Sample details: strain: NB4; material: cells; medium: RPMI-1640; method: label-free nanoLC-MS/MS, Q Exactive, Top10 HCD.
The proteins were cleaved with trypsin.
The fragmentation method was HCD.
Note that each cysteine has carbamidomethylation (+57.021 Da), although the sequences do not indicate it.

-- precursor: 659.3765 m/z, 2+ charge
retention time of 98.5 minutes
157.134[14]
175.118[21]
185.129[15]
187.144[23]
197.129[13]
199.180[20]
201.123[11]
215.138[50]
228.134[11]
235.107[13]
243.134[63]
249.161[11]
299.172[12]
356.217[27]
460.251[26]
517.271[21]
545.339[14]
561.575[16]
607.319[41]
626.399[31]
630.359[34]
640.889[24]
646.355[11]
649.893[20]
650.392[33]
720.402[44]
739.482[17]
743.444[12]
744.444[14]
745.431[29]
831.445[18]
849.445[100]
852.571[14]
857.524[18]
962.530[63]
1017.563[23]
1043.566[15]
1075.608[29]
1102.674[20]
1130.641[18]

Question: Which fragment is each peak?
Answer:
175.118 → y1 +R
460.251 → y4 +STP
607.319 → y5 +F
720.402 → y6 +I
849.445 → y7 +Q[+0.9840]
962.530 → y8 +I
1075.608 → y9 +L
243.134 → b2 +EL
356.217 → b3 +L
215.138 → a2
235.107 → internal FS

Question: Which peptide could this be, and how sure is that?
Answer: ELLIQ[+0.9840]IFSTPR
Est. probability: 0.99